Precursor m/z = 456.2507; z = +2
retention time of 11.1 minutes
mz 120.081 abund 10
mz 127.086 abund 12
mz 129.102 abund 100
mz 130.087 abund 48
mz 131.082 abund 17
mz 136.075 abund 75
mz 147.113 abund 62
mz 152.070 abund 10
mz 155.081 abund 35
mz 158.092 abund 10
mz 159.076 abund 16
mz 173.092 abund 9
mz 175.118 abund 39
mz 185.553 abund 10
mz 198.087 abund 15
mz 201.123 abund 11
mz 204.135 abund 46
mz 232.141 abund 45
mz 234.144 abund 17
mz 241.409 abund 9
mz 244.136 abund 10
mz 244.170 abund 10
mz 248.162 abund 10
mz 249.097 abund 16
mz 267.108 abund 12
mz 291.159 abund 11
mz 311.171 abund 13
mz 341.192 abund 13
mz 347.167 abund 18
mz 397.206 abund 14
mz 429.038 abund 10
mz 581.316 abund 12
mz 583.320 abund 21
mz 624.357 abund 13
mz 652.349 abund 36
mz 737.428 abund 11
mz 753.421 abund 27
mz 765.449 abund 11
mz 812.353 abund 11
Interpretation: GTGLLEHGK [0.99]
Chemical formula: C39H66N12O13
Theoretical neutral mass: 910.4872 Da
Error: -0.4 ppm
Explained intensity: 43%
Bond coverage: 5 of 8
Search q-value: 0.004
Ions assigned:
mz 120.081 abund 10 [unknown]
mz 127.086 abund 12 [unknown]
mz 129.102 abund 100 [y1-H2O]
mz 130.087 abund 48 [y1-NH3]
mz 131.082 abund 17 [a2]
mz 136.075 abund 75 [unknown]
mz 147.113 abund 62 [y1]
mz 152.070 abund 10 [unknown]
mz 155.081 abund 35 [unknown]
mz 158.092 abund 10 [unknown]
mz 159.076 abund 16 [b2]
mz 173.092 abund 9 [unknown]
mz 175.118 abund 39 [unknown]
mz 185.553 abund 10 [unknown]
mz 198.087 abund 15 [b3-H2O]
mz 201.123 abund 11 [unknown]
mz 204.135 abund 46 [y2]
mz 232.141 abund 45 [unknown]
mz 234.144 abund 17 [unknown]
mz 241.409 abund 9 [unknown]
mz 244.136 abund 10 [unknown]
mz 244.170 abund 10 [unknown]
mz 248.162 abund 10 [unknown]
mz 249.097 abund 16 [unknown]
mz 267.108 abund 12 [unknown]
mz 291.159 abund 11 [unknown]
mz 311.171 abund 13 [b4-H2O]
mz 341.192 abund 13 [y3]
mz 347.167 abund 18 [unknown]
mz 397.206 abund 14 [unknown]
mz 429.038 abund 10 [unknown]
mz 581.316 abund 12 [unknown]
mz 583.320 abund 21 [y5]
mz 624.357 abund 13 [unknown]
mz 652.349 abund 36 [unknown]
mz 737.428 abund 11 [unknown]
mz 753.421 abund 27 [y7]
mz 765.449 abund 11 [unknown]
mz 812.353 abund 11 [unknown]

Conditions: The specimen is from Arabidopsis thaliana. The protease here was trypsin. Instrument = Orbitrap Exploris 480; fragmentation = HCD.